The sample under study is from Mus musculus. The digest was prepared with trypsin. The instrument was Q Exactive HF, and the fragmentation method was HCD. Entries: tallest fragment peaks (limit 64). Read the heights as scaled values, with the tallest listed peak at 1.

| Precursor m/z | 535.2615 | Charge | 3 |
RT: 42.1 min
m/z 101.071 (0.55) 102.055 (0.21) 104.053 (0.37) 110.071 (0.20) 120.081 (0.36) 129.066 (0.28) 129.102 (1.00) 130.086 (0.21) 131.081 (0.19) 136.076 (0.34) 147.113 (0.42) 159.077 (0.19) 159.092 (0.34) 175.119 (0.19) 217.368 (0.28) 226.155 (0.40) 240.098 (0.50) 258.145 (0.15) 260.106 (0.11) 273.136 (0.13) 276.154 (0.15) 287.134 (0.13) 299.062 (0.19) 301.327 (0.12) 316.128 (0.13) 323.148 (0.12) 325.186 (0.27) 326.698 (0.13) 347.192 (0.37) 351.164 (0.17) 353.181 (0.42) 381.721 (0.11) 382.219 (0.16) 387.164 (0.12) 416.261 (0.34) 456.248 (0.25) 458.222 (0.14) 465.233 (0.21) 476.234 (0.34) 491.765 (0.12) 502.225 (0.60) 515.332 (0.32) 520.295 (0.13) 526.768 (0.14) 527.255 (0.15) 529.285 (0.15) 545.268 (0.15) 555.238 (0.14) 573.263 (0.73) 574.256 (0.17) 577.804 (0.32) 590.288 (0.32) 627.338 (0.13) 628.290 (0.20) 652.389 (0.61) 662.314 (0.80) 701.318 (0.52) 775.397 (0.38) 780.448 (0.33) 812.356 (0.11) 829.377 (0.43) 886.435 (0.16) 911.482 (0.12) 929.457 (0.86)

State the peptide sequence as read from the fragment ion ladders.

The 3+ precursor ion, m/z 535.2615, has neutral mass 1602.763 Da.

From the C-terminus, the y series, with water plus one proton (19.018) as its origin:
y1 147.113: +128.095 = K
y2 276.154: +129.041 = E
y3 347.192: +71.038 = A
y4 476.234: +129.042 = E
y5 662.314: +186.080 = W
y6 775.397: +113.083 = L/I
Step from the final y ion to the whole peptide (MH+): 828.37 = a gap that this step does not resolve

b fragments, read from the N-terminus, starting with one proton (1.007):
b? 502.225: +501.218 = a gap that this step does not resolve
b? 573.263: +71.038 = A
b? 701.318: +128.055 = Q
b? 829.377: +128.059 = Q

What the steps support is [gap 501.218]AQQLWEAEK; they leave the rest open. Leu and Ile weigh the same, so both are written L.

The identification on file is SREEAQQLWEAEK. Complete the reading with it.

- SREE: calculated 501.218, observed 501.218
Peptide mass: 1602.764 Da (calculated).

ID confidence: 99%
Peak labels:
- y1-H2O, 129.102
- y5, 662.314
- b5, 573.263
- b4, 502.225
- imm(Q), 101.071
- b6, 701.318
- b7, 829.377
- y1, 147.113
- y6, 775.397
- y3, 347.192
- imm(W), 159.092
- y4, 476.234
- imm(E), 102.055
- y1-NH3, 130.086
- b6++, 351.164
- y7-NH3, 886.435
- a5, 545.268
- y2-H2O, 258.145
- y2, 276.154
- y4-H2O, 458.222
- b5++, 287.134
- y5-NH3++, 323.148
- int WEA, 387.164
- b7-NH3, 812.356